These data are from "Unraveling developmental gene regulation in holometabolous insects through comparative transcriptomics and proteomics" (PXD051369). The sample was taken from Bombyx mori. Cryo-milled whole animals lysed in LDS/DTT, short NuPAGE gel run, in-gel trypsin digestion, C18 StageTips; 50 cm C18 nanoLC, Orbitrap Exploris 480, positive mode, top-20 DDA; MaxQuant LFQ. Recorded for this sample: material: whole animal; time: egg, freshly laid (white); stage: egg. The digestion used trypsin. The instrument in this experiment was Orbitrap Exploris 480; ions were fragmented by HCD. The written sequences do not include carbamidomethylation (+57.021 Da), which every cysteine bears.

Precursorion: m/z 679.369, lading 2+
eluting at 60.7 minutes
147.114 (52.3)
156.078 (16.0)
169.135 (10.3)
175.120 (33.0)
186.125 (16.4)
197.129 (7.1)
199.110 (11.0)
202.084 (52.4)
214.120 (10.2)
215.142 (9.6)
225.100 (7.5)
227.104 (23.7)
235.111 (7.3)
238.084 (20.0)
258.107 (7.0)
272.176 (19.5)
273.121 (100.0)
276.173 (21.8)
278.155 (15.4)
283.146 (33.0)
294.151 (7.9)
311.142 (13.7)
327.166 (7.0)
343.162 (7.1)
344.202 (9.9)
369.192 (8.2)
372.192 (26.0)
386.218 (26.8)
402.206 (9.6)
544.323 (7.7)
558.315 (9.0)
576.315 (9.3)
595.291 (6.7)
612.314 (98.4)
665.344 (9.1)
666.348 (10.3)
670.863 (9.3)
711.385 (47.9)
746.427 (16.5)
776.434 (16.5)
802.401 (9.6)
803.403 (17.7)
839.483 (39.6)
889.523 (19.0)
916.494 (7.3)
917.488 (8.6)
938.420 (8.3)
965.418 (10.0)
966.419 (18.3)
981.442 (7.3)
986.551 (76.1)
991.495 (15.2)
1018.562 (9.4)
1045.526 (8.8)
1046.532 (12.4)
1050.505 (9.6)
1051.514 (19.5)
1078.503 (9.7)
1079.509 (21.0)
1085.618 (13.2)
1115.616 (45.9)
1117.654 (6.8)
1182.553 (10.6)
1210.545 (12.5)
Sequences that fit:
1. SNAVFKVPEPNR (firm)
Elemental formula: C60H96N18O18
Calculated mass: 1356.7150 Da
Bonds covered: 8 of 11
Matched peaks: y1 175.120 | y3 386.218 | y5 612.314 | y6 711.385 | y7 839.483 | y8 986.551 | y9 1085.618 | b2 202.084 | b3 273.121 | b4 372.192 | b7 746.427 | y3-NH3 369.192 | y5-NH3 595.291 | precursor-NH3^2 670.863 | int. VP-CO 169.135 | int. VP 197.129 | int. PE-CO 199.110 | int. PE 227.104 | int. FK 276.173